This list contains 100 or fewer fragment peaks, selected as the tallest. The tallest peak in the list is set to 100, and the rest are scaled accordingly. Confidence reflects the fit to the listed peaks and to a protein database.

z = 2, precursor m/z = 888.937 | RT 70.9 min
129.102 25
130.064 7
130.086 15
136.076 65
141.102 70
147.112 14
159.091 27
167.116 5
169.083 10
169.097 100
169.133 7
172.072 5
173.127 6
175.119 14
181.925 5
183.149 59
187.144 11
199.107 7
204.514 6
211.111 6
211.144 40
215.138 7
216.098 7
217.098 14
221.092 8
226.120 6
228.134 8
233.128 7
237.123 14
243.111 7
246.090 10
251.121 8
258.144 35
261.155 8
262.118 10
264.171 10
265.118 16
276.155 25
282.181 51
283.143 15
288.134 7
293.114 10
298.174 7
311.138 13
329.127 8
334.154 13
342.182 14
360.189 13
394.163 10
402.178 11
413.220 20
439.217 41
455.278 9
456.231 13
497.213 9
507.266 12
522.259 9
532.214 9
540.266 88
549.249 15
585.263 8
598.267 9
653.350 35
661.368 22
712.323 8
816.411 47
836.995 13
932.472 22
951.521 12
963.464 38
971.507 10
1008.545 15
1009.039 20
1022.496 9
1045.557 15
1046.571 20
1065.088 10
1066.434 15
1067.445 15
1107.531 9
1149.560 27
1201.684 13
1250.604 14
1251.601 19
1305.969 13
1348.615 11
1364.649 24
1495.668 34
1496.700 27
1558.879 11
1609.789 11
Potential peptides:
#1 APIMNTWFYITYEK (prob. 0.99)
Chemical formula: C86H121N17O22S; Monoisotopic mass: 1775.8593 Da; Cleavages seen: 11 of 13; Source protein: Spindlin 1 (SPIN1, A0A8P0TVF1); Species: Canis lupus; Precursor neutral mass: 1775.859 Da
What each peak is: 129.102 is y1-H2O; 130.086 is y1-NH3; 136.076 is imm Y; 141.102 is a2; 147.112 is y1; 159.091 is imm W; 169.097 is b2; 183.149 is int. PI-CO; 187.144 is int. IT-CO; 211.144 is int. PI; 215.138 is int. IT; 216.098 is int. NT; 237.123 is int. TY-CO; 246.090 is int. MN; 258.144 is y2-H2O; 264.171 is b3-H2O; 265.118 is int. TY; 276.155 is y2; 282.181 is b3; 283.143 is int. FY-CO; 288.134 is int. TW; 293.114 is int. YE; 311.138 is int. FY; 334.154 is int. WF; 342.182 is int. PIM; 402.178 is int. NTW; 413.220 is b4; 439.217 is y3; 522.259 is y4-H2O; 540.266 is y4; 598.267 is int. TWFY; 653.350 is y5; 816.411 is y6; 1149.560 is y8; 1250.604 is y9; 1251.601 is y9 isotope; 1364.649 is y10

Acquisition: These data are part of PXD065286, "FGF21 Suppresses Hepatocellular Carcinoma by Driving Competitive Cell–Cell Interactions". The analysed material came from Canis lupus familiaris. Experimental condition: strain: MDCK; material: cells; genotype: FLAG-tagged ASK1 stable expression with tetracycline-inducible Scrib shRNA; extract: biotin switch, anti-FLAG immunoprecipitation of ASK1, trypsin digest. The sample was digested using trypsin. The data come from Q Exactive.